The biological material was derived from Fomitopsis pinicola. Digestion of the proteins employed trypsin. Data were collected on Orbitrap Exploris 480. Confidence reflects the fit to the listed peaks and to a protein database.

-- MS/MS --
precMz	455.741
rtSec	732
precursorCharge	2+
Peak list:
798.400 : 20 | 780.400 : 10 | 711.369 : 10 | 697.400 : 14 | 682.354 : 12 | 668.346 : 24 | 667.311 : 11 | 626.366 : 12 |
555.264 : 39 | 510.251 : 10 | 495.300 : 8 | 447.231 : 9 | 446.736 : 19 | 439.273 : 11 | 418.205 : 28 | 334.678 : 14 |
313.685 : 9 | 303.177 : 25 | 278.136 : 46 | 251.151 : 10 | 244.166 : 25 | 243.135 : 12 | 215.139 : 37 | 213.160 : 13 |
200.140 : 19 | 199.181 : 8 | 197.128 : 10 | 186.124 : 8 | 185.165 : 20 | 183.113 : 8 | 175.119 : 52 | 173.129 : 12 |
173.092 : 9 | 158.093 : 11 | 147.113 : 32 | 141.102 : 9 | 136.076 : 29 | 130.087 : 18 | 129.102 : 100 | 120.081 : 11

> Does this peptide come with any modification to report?
None to report.

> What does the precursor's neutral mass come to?
With 1.00728 as the proton mass, (m/z − 1.00728) × 2 = 909.467 Da.

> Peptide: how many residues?
A total of 8 residues.

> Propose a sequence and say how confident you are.
1. EIIHDAGR (confidence 0.99)

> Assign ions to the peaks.
m/z 175.12: y1
m/z 278.14: y5++
m/z 555.26: y5
m/z 215.14: a2
m/z 418.21: y4
m/z 303.18: y3
m/z 668.35: y6
m/z 446.74: precursor-H2O++
m/z 334.68: y6++
m/z 243.14: b2
m/z 158.09: y1-NH3
m/z 251.15: internal IH
m/z 447.23: precursor-NH3++

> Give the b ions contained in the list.
b2.